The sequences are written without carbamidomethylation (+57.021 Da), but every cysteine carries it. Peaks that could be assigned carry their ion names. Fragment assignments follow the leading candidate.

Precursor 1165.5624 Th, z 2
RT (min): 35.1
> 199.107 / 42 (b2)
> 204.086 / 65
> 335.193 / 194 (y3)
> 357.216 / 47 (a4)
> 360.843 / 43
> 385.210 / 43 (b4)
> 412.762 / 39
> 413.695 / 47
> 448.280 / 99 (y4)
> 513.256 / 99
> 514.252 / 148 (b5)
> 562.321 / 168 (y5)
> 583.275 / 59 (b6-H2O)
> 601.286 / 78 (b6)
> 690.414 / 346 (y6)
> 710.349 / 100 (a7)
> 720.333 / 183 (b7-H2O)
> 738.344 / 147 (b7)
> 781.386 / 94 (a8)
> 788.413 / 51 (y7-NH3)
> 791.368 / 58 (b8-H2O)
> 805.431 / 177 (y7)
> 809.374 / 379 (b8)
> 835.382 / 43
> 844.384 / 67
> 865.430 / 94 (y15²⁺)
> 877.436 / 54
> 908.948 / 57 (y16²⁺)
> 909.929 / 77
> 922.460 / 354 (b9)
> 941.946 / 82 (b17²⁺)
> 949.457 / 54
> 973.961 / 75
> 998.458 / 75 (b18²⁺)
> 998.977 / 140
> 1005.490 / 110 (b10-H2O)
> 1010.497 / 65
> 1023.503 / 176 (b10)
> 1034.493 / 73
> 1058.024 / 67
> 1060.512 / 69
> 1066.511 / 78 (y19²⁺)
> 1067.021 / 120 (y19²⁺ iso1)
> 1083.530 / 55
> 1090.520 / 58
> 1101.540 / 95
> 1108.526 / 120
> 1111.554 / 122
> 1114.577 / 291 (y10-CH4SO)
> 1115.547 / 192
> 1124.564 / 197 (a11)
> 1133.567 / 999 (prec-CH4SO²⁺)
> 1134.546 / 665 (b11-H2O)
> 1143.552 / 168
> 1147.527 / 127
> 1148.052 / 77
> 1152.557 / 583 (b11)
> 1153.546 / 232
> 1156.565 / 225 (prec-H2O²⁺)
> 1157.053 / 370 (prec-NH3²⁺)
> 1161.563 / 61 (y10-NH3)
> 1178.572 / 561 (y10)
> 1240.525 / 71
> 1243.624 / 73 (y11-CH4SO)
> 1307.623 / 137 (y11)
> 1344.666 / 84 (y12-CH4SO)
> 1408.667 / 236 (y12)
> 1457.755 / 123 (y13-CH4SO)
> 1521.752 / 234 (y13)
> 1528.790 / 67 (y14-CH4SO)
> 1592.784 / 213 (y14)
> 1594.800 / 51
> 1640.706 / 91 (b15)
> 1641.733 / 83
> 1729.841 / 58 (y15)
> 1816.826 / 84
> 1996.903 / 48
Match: TPSVESHALTEPM[Oxidation]EDKNISTK
Reliability: 99%
Formula: C97H160N26O38S
Precursor mass error: -0.2 ppm
Backbone bonds with an ion: 14 of 20
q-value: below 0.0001
From protein: Myosin XVB (Myo15b, I7HPW8)
Protein positions: 2213-2233
Taxon: Mus musculus
Neutral mass: 2329.110 Da
Order not fixed by the main ion series: T1-P2, S3-V4, P12-E14, S19-K21

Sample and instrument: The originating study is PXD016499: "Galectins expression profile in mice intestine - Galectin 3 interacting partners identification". The sample material stems from Mus musculus. Digested with trypsin. MS2 fragmentation method: HCD.